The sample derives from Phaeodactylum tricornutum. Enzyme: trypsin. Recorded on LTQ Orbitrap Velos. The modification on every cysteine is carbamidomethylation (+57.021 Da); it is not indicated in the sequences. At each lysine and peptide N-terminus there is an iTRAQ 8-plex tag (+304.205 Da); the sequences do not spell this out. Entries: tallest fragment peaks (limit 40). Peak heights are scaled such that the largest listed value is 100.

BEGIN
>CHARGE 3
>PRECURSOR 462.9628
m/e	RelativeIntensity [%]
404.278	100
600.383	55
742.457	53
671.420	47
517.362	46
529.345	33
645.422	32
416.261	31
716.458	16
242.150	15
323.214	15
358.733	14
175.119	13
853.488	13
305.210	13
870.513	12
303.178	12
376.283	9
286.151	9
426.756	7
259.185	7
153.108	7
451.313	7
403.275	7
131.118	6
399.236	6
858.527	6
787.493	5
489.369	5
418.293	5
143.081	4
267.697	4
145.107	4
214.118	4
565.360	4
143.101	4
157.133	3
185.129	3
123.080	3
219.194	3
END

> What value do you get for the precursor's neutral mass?
1385.867 Da [(m/z − 1.00728) × 3].

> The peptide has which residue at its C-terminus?
Arginine, R.

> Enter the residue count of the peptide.
Residues: 10.

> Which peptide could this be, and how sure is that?
1) VLQAAALLQR, 99%

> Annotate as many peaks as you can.
internal-AA 143.081
internal-AL-CO 157.133
y_1 175.119
internal-AL 185.129
internal-AAA 214.118
internal-LQ 242.150
y_2-NH3 286.151
y_2 303.178
tag ion 305.210
a_1 376.283
y_3-NH3 399.236
b_1 404.278
y_3 416.261
a_2 489.369
b_2 517.362
y_4 529.345
y_5 600.383
b_3 645.422
y_6 671.420
b_4 716.458
y_7 742.457
b_5 787.493
y_8-NH3 853.488
b_6 858.527
y_8 870.513

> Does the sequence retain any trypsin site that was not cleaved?
None were missed.

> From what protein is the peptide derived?
Transmembrane protein (PTTT1_LOCUS23667, A0A8J9S7B0), residues 214 to 223.

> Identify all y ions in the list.
y1, y2, y3, y4, y5, y6, y7 and y8.

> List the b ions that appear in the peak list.
b1, b2, b3, b4, b5 and b6.